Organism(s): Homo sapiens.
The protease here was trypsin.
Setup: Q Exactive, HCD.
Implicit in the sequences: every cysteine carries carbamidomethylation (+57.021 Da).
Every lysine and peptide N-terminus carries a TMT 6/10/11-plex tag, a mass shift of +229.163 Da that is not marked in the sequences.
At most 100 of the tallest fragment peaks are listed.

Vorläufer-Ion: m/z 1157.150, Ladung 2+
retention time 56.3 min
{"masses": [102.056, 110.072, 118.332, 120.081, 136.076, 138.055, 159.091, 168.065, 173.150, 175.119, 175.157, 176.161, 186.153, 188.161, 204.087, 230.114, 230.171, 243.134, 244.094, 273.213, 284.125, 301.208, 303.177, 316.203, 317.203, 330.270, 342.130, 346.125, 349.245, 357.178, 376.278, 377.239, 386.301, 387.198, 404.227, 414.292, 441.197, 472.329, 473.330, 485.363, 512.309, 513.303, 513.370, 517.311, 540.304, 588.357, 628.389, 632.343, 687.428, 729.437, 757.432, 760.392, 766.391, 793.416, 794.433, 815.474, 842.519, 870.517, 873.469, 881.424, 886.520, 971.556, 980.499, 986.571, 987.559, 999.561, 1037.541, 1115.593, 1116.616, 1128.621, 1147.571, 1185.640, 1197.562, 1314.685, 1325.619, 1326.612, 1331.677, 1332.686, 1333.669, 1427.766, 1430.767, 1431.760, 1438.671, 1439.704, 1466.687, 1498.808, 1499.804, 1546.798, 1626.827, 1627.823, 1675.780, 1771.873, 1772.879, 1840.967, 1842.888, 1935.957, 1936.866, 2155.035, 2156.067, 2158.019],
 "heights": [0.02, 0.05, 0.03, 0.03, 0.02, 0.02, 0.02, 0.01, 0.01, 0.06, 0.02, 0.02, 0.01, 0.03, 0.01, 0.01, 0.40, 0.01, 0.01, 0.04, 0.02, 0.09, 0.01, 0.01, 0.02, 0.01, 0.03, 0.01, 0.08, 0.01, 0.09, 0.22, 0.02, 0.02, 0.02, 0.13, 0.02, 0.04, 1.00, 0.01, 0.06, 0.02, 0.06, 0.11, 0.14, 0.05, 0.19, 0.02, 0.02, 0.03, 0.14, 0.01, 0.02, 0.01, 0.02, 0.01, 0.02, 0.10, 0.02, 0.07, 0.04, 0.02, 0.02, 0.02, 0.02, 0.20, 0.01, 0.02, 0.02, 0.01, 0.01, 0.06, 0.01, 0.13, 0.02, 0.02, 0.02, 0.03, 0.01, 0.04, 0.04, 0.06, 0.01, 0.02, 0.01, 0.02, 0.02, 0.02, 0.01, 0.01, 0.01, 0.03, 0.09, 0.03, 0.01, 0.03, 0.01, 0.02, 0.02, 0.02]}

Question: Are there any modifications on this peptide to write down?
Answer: No modification to report.

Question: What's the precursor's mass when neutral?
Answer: M = (m/z − 1.00728) × 2 = 2312.285 Da.

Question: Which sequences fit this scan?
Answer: ALVDELEWEIAQVDPK
Match confidence: 0.90

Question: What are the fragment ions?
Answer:
473.33: y2
230.17: tag ion
999.56: b7
628.39: b4
757.43: b5
1314.69: b9
414.29: b2
870.52: b6
301.21: b1
376.28: y1
1185.64: b8
588.36: y3
273.21: a1
886.52: y6
1427.77: b10
729.44: a5
1840.97: b14
159.09: immonium W
386.30: a2
1499.80: b11 isotope
1498.81: b11
842.52: a6
687.43: y4
102.06: immonium E
485.36: a3
243.13: int. EL